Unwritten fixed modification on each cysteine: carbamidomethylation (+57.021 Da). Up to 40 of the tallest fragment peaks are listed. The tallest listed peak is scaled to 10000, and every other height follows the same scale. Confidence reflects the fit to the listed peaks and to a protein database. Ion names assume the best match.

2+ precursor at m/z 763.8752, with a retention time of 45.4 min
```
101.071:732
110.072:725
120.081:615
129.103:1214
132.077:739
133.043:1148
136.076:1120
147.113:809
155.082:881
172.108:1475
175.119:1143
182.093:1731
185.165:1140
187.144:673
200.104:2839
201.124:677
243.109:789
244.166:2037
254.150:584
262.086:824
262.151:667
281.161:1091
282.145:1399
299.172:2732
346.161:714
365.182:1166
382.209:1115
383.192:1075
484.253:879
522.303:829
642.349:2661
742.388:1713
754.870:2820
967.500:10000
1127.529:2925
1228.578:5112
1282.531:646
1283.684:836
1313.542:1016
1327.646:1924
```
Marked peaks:
m/z 175.119: y1 +R
m/z 262.151: y2 +S
m/z 522.303: y4 +FL
m/z 742.388: y6 +GY
m/z 967.500: y8 +PQ
m/z 484.253: y8++
m/z 1127.529: y9 +C
m/z 1228.578: y10 +T
m/z 1327.646: y11 +V
m/z 200.104: b2 +QA
m/z 299.172: b3 +V
m/z 182.093: b2-H2O
m/z 281.161: b3-H2O
m/z 282.145: b3-NH3
m/z 382.209: b4-H2O
m/z 383.192: b4-NH3
m/z 101.071: a1
m/z 172.108: a2
m/z 754.870: prec-H2O++
m/z 201.124: int(VT)
m/z 262.086: int(TC)
m/z 120.081: F immonium
m/z 133.043: C(cam) immonium
m/z 136.076: Y immonium
ID: QAVTCPQGYFLSR - firm
Modifications: only the fixed ones
Monoisotopic mass: 1525.7347 Da
Explained intensity: 74%
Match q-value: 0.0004
Neutral mass: 1525.736 Da

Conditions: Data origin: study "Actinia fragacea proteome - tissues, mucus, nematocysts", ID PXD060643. The sample was taken from Actinia fragacea. Recorded for this sample: extract: SDT buffer protein extract, trypsin digest. The proteins were cleaved with trypsin. Instrument used: Q Exactive HF. Fragmentation used: HCD.